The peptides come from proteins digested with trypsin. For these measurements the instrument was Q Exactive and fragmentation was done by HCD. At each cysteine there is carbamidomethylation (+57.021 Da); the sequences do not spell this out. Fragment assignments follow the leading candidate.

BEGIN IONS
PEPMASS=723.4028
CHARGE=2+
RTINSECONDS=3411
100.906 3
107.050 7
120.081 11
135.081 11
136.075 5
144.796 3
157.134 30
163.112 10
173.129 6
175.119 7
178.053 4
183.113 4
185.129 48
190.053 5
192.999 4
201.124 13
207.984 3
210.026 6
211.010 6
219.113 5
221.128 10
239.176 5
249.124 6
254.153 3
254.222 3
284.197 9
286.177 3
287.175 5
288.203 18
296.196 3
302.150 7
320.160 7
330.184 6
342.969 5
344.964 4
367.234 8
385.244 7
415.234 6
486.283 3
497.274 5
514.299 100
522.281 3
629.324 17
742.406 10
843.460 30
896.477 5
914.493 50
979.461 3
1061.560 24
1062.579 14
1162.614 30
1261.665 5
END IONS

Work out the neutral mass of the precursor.
1444.791 Da. Working: subtract the proton mass 1.00728 from the m/z, then multiply by 2.

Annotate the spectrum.
175.119: y1 +R, 288.203: y2 +L, 514.299: y4 +PE, 629.324: y5 +D, 742.406: y6 +I, 843.460: y7 +T, 914.493: y8 +A, 1061.560: y9 +F, 1162.614: y10 +T, 185.129: b2 +AL, 284.197: b3 +V, 385.244: b4 +T, 497.274: y4-NH3, 896.477: y8-H2O, 522.281: y9-H2O²⁺, 367.234: b4-H2O, 157.134: a2, 173.129: int VT-CO, 183.113: int VT-H2O, 201.124: int VT, 219.113: int FA, 221.128: int TF-CO, 249.124: int TF, 286.177: int ATI, 302.150: int TFA-H2O, 320.160: int TFA, 120.081: immonium F

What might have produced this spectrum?
ALVTFATIDPELR
Probability: 99%

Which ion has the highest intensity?
m/z 514.299 is labelled y4, which refers to the last 4 residues (PELR), charge 1+.